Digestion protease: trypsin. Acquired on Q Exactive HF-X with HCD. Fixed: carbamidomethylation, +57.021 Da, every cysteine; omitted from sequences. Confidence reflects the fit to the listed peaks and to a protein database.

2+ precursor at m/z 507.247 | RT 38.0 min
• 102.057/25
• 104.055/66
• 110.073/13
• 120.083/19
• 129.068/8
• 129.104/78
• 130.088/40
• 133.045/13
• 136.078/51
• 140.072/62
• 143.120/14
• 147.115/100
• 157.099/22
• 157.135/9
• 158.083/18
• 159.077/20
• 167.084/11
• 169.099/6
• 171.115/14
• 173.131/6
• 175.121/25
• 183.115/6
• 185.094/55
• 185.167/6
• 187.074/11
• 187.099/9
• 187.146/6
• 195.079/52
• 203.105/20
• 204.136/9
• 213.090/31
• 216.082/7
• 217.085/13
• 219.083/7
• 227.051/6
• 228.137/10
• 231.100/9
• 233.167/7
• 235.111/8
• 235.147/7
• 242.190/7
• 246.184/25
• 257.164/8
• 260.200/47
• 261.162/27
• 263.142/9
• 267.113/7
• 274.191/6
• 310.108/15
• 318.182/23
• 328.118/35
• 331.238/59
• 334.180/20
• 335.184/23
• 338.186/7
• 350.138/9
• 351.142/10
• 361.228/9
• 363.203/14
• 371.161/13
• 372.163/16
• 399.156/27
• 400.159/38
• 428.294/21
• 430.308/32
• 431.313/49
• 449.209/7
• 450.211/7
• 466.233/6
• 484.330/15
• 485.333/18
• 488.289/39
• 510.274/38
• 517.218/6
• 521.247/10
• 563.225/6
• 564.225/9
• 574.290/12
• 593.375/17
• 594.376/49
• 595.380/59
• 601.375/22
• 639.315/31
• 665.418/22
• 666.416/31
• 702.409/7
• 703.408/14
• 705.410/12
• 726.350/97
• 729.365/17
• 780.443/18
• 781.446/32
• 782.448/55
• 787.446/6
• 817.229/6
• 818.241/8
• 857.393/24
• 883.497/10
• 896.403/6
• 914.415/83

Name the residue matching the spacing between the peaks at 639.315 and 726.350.
The gap equals 87.035 and corresponds to serine (S), which has a residue mass of 87.032.

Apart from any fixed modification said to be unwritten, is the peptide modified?
No, nothing to report.

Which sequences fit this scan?
VGMSEFSTR 99%

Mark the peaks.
{"102.057": "E immonium", "104.055": "M immonium", "120.083": "F immonium", "129.104": "a2+", "157.099": "b2+", "175.121": "y1+", "363.203": "y3+", "510.274": "y4+", "639.315": "y5+", "726.350": "y6+", "857.393": "y7+", "896.403": "y8-H2O+", "914.415": "y8+"}

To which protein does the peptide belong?
Peptide transporter (CKN69_12365, A0A5F0MCX7, Carnobacterium divergens), residues 133 to 141.

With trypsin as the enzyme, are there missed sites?
Count: 0.

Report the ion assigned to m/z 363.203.
The peak at m/z 363.203 comes from y3+, that is, the last 3 residues (STR), charge 1+.

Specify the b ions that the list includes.
b2.